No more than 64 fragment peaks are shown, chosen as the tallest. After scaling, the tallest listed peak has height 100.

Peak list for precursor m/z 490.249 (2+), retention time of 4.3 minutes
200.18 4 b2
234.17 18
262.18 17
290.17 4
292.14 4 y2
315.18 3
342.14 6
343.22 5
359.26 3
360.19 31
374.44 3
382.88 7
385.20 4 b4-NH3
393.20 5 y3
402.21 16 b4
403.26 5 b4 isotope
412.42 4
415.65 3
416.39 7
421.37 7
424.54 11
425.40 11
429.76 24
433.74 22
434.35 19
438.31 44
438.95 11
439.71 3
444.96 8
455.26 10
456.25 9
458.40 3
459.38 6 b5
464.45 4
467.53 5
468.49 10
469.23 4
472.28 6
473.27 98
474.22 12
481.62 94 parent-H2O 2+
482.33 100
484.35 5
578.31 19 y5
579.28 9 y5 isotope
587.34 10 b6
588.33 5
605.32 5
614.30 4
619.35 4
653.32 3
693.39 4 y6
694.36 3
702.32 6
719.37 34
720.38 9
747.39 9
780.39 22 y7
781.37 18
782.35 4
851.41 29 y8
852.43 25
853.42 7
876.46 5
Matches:
* KASDGKTC[Carbamidomethyl]L 0.99
Modifications: carbamidomethylation on C8
Formula: C39H70N12O15S
Theoretical neutral mass: 978.4804 Da
Intensity explained: 25%
Bond coverage: 7 of 8
Order taken from the database: C8-L9

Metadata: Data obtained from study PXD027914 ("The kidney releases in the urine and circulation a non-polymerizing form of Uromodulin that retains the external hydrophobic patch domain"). Sample organism: Homo sapiens. Sample details: method: Orbitrap Fusion Lumos, chymotrypsin digest, CID. Digestion of the proteins employed chymotrypsin. Peptide fragmentation: CID. The fragment scans are low resolution (about ±0.5 m/z).